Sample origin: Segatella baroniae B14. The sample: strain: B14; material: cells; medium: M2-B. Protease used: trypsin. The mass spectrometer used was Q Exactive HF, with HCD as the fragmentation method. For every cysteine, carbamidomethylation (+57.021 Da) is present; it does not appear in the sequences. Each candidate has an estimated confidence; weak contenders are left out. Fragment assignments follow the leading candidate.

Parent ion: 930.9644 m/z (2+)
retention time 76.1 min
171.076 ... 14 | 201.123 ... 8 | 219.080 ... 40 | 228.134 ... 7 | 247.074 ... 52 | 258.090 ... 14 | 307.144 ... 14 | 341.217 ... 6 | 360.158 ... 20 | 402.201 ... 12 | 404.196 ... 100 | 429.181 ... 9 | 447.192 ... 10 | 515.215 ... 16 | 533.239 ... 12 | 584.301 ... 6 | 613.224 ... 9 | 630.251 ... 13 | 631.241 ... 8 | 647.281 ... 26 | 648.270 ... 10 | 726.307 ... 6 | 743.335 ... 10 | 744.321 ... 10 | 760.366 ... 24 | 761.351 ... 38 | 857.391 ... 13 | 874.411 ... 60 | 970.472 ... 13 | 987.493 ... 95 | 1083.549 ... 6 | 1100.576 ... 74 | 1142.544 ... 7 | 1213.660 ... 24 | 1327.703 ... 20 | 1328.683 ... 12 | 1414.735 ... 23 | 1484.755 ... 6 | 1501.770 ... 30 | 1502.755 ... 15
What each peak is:
y2	307.144
y3	404.196
y4	533.239
y5	647.281
y6	760.366
y7	874.411
y8	987.493
y9	1100.576
y10	1213.660
y11	1327.703
y12	1414.735
y13	1501.770
b2	247.074
b3	360.158
b4	447.192
b6	648.270
b7	761.351
b12	1328.683
y8-17	970.472
b4-18	429.181
b6-18	630.251
b6-17	631.241
b7-18	743.335
b7-17	744.321
b10-18	1083.549
a2	219.080
int(LS)	201.123
int(NL)	228.134
int(PC)	258.090
int(NLI)	341.217
int(LSSN)	402.201
Putative IDs:
* DMLSSNLILNLNEPCK - secure, 99%
Elemental formula: C78H133N21O27S2; Monoisotopic mass: 1859.9121 Da; Intensity explained: 90%; Precursor neutral mass: 1859.914 Da; Residues the ladder does not order: D1-M2, C15-K16